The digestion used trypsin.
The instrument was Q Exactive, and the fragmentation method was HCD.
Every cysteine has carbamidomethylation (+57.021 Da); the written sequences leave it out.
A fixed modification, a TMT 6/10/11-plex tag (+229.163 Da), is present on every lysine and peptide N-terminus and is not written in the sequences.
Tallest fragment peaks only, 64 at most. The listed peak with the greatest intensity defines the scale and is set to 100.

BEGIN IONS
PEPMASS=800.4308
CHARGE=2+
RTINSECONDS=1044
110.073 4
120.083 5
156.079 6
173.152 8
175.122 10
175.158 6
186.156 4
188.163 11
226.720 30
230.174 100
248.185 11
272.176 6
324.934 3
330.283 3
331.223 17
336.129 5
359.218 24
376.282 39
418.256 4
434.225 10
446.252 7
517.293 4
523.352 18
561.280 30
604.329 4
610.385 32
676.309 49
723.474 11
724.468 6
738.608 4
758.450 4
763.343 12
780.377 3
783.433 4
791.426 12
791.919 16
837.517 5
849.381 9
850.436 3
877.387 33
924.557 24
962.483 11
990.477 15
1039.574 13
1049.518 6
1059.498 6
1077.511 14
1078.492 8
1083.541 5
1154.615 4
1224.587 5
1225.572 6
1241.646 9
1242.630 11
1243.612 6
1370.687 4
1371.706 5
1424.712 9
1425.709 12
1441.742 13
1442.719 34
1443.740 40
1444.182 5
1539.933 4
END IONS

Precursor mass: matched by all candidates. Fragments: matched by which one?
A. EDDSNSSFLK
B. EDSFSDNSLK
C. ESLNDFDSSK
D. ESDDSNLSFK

D; ESDDSNLSFK. Matched b and y ions stand at 8 for A, 6 for B, 6 for C and 18 for D.

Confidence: almost certain, 99%
Annotation: 230.17: intact tag, 676.31: b4, 376.28: y1, 877.39: b6, 610.39: y3, 561.28: b3, 359.22: b1, 924.56: y6, 523.35: y2, 331.22: a1, 791.92: p-NH3++, 990.48: b7, 1077.51: b8, 1039.57: y7, 791.43: p-H2O++, 763.34: b5, 1242.63: y9 M+1, 723.47: y4, 962.48: a7, 1241.65: y9, 849.38: a6, 446.25: b2, 724.47: y4 M+1, 1049.52: a8, 1059.50: b8-H2O, 1225.57: b9 M+1, 1243.61: y9 M+2, 1224.59: b9, 837.52: y5, 120.08: imm. F, 418.26: a2, 1154.62: y8